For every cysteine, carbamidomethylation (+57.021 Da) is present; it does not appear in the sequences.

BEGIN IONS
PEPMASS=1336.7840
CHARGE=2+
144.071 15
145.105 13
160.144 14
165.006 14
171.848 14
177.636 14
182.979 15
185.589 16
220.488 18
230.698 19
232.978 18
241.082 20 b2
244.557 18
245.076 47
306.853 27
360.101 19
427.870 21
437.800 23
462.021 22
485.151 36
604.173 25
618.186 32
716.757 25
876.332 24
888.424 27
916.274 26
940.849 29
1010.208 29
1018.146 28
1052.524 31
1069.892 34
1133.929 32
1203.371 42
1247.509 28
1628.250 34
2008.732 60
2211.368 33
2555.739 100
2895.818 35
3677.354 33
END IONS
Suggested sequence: [-17.0265]-QETLRHSLPLGSYLLKPVQRILK (confidence 0.60)
Neutral mass: 2671.553 Da

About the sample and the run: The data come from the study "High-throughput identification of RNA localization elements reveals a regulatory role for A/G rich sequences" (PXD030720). Organism: Mus musculus. Protein digestion was performed with trypsin. Spectra from Q Exactive HF. Fragments with a clear isotope pattern were recalculated as singly charged ions.